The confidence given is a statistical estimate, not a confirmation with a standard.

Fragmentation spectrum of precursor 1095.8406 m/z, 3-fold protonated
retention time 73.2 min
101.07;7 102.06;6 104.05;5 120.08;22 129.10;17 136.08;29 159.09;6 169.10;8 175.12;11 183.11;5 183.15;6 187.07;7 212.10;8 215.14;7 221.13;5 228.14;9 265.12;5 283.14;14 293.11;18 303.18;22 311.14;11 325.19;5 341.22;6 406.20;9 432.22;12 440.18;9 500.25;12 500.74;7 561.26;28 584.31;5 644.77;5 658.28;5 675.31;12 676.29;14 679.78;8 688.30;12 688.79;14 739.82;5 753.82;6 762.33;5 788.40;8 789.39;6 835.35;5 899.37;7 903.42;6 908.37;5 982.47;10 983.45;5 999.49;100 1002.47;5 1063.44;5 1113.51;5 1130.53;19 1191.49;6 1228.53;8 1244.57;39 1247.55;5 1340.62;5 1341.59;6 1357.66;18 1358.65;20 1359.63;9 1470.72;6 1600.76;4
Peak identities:
| m/z | ion |
|---|---|
| 101.07 | imm(Q) |
| 102.06 | imm(E) |
| 104.05 | imm(M) |
| 120.08 | imm(F) |
| 136.08 | imm(Y) |
| 175.12 | y1 |
| 187.07 | b2 |
| 212.10 | internal-PN |
| 228.14 | internal-LN |
| 265.12 | internal-YE-CO |
| 283.14 | internal-FY-CO |
| 293.11 | internal-YE |
| 303.18 | y2 |
| 311.14 | internal-FY |
| 325.19 | internal-PNL |
| 341.22 | internal-ILN |
| 406.20 | internal-YEI |
| 432.22 | y3 |
| 440.18 | internal-FYE |
| 500.25 | y8^2+ |
| 561.26 | y4 |
| 644.77 | b11-NH3^2+ |
| 658.28 | y5-NH3 |
| 675.31 | y5 |
| 679.78 | b12-H2O^2+ |
| 688.79 | b12^2+ |
| 753.82 | b13-NH3^2+ |
| 762.33 | b13^2+ |
| 835.35 | b14-NH3^2+ |
| 899.37 | b15-H2O^2+ |
| 908.37 | b15^2+ |
| 982.47 | y8-NH3 |
| 999.49 | y8 |
| 1063.44 | b9 |
| 1113.51 | y9-NH3 |
| 1130.53 | y9 |
| 1191.49 | b10 |
| 1244.57 | y10 |
| 1340.62 | y11-NH3 |
| 1357.66 | y11 |
Likeliest peptide: ADNN[Deamidated]FN[Deamidated]KEQQNAFYEILNMPNLNEEQR (very low); else ADN[Deamidated]N[Deamidated]FNKEQQNAFYEILNMPNLNEEQR (very low); else ADN[Deamidated]NFN[Deamidated]KEQQNAFYEILNMPNLNEEQR (very low); else ADNN[Deamidated]FNKEQ[Deamidated]QNAFYEILNMPNLNEEQR (very low)
Measured neutral mass: 3284.500 Da

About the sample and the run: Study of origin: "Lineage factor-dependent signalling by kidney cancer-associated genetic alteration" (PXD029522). This one is from Homo sapiens. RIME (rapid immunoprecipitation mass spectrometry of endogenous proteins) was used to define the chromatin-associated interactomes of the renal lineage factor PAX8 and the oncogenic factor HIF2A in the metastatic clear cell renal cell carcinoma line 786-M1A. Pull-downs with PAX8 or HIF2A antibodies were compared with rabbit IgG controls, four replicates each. Sample conditions: material: cells; health: clear cell renal cell carcinoma; treatment: rabbit IgG control pull-down. Digest: trypsin. The instrument was Q Exactive, and the fragmentation method was HCD.